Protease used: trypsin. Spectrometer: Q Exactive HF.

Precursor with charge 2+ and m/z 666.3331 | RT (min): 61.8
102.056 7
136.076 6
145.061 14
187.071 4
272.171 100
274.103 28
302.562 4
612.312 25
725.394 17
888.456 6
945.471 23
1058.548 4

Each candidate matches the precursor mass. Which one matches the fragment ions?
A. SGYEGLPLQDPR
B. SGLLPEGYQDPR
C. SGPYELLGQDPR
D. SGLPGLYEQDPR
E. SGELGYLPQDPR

E
In terms of matched b and y ions, the counts are 4 for A, 3 for B, 3 for C, 3 for D and 7 for E.

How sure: high
Peak assignments: Imm-E = 102.056, Imm-Y = 136.076, b2 = 145.061, internal-GE = 187.071, y2 = 272.171, b3 = 274.103, y5 = 612.312, y6 = 725.394, y7 = 888.456, b9 = 945.471